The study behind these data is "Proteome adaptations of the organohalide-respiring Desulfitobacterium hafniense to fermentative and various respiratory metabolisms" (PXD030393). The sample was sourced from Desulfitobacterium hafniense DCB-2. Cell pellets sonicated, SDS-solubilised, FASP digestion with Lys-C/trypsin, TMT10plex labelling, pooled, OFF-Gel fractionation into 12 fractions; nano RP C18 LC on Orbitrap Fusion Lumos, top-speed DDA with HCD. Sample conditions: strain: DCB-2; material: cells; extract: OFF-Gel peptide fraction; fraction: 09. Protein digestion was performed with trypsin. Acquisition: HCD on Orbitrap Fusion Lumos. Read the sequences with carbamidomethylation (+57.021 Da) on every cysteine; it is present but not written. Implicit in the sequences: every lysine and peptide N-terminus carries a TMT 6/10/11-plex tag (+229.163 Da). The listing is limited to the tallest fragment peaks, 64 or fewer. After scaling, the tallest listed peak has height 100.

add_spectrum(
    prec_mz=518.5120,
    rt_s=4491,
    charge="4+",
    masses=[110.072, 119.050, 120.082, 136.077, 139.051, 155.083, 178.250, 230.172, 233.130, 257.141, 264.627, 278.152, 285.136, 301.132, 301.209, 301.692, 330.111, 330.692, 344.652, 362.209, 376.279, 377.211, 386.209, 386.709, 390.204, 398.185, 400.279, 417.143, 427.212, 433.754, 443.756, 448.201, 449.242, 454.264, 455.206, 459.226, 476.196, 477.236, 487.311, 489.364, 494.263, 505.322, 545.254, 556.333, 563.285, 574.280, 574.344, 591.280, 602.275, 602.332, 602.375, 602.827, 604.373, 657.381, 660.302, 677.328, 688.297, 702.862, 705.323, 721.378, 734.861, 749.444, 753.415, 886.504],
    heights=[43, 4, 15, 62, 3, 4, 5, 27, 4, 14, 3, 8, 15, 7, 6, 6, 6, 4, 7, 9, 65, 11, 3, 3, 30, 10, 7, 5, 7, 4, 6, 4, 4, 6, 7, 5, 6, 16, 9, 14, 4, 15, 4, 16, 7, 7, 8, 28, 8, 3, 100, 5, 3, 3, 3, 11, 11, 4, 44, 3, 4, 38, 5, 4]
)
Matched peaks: 376.279 (y1 +K); 505.322 (y2 +E); 602.375 (y3 +P); 301.692 (y3^2); 749.444 (y4 +F); 886.504 (y5 +H); 443.756 (y5^2); 602.332 (y8^2 +GPY); 390.204 (b1 +C); 477.236 (b2 +S); 591.280 (b3 +N); 705.323 (b4 +N); 487.311 (y2-H2O); 459.226 (b2-H2O); 688.297 (b4-NH3); 362.209 (a1); 449.242 (a2); 563.285 (a3); 677.328 (a4); 155.083 (GP internal); 257.141 (HF-CO internal); 285.136 (HF internal); 301.132 (YH internal); 398.185 (PYH internal); 448.201 (YHF internal); 455.206 (GPYH internal); 545.254 (PYHF internal); 110.072 (immonium H); 120.082 (immonium F); 136.077 (immonium Y); 230.172 (intact tag)
Candidate: CSNNYGPYHFPEK [high]
Chemical formula: C88[13C]8H137N21[15N]2O26S
Monoisotopic mass: 2070.0035 Da
Mass error: +7.4 ppm
Backbone bonds with an ion: 10 of 12
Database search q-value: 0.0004
Stretches of unproven order: G6-Y8